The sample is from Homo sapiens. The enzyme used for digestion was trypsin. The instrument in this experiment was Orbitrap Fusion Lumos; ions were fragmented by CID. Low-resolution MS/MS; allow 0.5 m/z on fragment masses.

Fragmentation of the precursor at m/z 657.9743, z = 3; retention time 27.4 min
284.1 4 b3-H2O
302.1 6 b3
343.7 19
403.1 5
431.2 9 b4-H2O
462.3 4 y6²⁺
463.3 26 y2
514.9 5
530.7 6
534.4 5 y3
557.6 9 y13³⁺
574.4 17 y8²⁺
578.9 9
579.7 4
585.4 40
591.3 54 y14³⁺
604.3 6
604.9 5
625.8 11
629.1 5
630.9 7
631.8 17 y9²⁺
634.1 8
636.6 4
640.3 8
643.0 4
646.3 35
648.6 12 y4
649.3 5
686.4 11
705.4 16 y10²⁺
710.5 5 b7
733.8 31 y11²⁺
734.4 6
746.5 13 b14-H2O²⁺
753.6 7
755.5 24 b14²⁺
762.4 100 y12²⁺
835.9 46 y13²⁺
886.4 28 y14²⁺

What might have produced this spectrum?
AETFGGFDSHQM[Oxidation]NASK[TMT6plex]
Est. probability: 99%

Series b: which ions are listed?
b3, b7 and b14.